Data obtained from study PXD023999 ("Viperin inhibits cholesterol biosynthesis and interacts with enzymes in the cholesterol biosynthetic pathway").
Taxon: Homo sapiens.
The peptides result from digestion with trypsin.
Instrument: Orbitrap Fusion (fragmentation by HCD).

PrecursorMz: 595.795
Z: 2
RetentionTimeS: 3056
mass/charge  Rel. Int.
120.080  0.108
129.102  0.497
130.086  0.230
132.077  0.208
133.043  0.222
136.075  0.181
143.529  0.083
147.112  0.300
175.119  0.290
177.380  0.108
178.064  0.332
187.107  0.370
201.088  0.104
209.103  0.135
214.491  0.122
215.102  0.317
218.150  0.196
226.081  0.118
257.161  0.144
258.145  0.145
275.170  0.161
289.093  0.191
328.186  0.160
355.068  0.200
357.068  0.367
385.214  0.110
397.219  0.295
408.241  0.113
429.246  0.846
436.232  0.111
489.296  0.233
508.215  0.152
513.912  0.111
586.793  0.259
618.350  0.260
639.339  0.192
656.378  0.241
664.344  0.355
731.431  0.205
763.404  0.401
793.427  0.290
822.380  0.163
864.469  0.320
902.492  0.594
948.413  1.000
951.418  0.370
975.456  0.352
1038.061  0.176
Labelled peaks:
mz,ion
147.112,y_1
275.170,y_2
489.296,y_4
618.350,y_5
731.431,y_6
902.492,y_8
289.093,b_2
129.102,y_1-H2O
130.086,y_1-NH3
257.161,y_2-H2O
258.145,y_2-NH3
133.043,a_1
586.793,precursor-H2O++
Possible peptides:
#1 C[+57.0215]QGNLETLQK 0.99
Calculated mass: 1189.5761 Da
Share of listed intensity explained: 28%
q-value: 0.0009
From protein: General transcription and DNA repair factor IIH helicase subunit XPD (ERCC2, P18074)
Location: 259-268
Species: Homo sapiens
Residues the ladder does not order: C1-Q2, G3-N4, T7-L8
Likely also present: DVLAHQVPNAK (2+), giving b_2 215.102, y_2 218.150, b_3 328.186, y_4 429.246, b_7 763.404, y_7 793.427, y_8 864.469